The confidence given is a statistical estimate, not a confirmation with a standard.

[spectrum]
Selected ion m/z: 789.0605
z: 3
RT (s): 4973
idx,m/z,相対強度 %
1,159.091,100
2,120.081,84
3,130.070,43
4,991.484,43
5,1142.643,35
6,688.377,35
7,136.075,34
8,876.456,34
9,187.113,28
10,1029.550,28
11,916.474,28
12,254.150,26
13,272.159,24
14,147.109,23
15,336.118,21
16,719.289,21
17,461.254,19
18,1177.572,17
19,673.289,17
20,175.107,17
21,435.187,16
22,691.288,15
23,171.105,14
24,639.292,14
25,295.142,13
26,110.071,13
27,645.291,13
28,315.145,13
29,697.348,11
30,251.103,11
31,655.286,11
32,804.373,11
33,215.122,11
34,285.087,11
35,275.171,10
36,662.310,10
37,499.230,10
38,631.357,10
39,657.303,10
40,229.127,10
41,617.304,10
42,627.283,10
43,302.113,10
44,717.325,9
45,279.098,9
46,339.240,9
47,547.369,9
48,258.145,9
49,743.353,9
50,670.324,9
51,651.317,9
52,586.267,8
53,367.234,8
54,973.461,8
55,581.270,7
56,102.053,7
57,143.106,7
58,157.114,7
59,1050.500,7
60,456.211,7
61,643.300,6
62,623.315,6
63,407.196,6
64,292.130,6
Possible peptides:
- LGTIPSQWSAFWDSTGGLWQK - 90%
Mods: none
Elemental formula: C111H157N27O31
Calculated mass: 2364.1539 Da
Error: +2.4 ppm
Share of listed intensity explained: 40%
Backbone bonds with an ion: 8 of 20
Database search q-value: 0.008
Observed mass: 2364.160 Da
Labelled peaks:
F immonium: 120.08
W immonium: 159.09
b3-H2O: 254.15
y2-NH3: 258.15
b3: 272.16
y2: 275.17
b4-H2O: 367.23
y3: 461.25
internal-PSQW: 499.23
y5: 631.36
internal-PSQWSA: 657.30
y6: 688.38
y8: 876.46
y9: 991.48
y10: 1177.57

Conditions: The peptides result from digestion with trypsin.